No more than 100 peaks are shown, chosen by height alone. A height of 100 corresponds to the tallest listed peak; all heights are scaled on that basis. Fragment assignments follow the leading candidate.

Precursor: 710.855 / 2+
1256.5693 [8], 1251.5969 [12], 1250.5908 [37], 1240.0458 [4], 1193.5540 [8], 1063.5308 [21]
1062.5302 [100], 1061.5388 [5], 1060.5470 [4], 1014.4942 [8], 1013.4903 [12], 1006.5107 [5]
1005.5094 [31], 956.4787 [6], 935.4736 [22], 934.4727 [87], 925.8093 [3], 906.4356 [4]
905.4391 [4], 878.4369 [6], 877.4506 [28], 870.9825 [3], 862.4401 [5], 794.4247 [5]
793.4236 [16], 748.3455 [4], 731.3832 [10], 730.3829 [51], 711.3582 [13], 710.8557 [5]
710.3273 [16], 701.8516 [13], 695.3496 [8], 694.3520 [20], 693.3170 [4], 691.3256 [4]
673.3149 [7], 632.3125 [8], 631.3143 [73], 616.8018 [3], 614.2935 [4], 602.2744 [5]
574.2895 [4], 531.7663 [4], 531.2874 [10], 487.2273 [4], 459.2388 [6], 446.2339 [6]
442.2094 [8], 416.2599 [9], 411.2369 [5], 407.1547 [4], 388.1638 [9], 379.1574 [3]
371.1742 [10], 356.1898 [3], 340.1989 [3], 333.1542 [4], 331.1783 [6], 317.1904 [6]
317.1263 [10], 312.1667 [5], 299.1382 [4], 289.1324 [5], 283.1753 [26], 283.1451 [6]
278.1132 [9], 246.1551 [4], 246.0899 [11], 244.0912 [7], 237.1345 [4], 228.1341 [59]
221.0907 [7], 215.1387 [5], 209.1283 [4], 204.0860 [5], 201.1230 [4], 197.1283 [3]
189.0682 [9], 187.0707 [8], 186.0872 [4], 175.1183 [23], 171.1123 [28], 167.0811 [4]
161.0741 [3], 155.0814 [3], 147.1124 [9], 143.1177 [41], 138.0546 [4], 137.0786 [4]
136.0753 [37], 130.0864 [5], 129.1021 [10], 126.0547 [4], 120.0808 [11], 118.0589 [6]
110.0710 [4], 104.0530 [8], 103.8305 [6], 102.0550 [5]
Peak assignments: 175.1183 -> y(1) +R, 246.1551 -> y(2) +A, 317.1904 -> y(3) +A, 446.2339 -> y(4) +E, 574.2895 -> y(5) +Q, 631.3143 -> y(6) +G, 730.3829 -> y(7) +V, 877.4506 -> y(8) +F, 934.4727 -> y(9) +G, 1005.5094 -> y(10) +A, 1062.5302 -> y(11) +G, 531.7663 -> y(11)^2, 1250.5908 -> y(13) +GM, 171.1123 -> b(2) +AV, 228.1341 -> b(3) +G, 487.2273 -> b(6) +MGA, 691.3256 -> b(8) +GF, 614.2935 -> y(6)-17, 673.3149 -> b(8)-18, 143.1177 -> a(2), 459.2388 -> a(6), 701.8516 -> precursor-18^2, 710.8557 -> precursor^2, 161.0741 -> int GM-28, 186.0872 -> int GQ, 189.0682 -> int GM, 246.0899 -> int GMG, 317.1263 -> int GMGA, 333.1542 -> int GAGF, 102.0550 -> immonium E, 104.0530 -> immonium M, 120.0808 -> immonium F, 632.3125 -> y(6)+i, 731.3832 -> y(7)+i, 935.4736 -> y(9)+i, 1006.5107 -> y(10)+i, 1063.5308 -> y(11)+i, 1251.5969 -> y(13)+i
Peptide: AVGMGAGFVGQEAAR (confidence 0.99)
PTMs: none; Elemental formula: C60H97N19O19S; Backbone bonds with an ion: 13 of 14; From protein: RuvB-like helicase (AXG93_2646s1170, A0A176W4Q7); Neutral mass: 1419.695 Da

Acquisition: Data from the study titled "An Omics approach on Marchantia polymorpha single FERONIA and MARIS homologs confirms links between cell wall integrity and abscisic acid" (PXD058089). The sample was prepared from Marchantia polymorpha. Sample conditions: run type: fraction series; material: thallus with rhizoids; pooled conditions: Tak-1, Tak-2, Mpfer-1, Mpmri-1; extract: strong cation exchange fractionation; fraction: SCX fraction 7. Peptides were produced with trypsin as the protease. The peptide ions were fragmented by HCD; the mass spectrometer was Q Exactive Plus.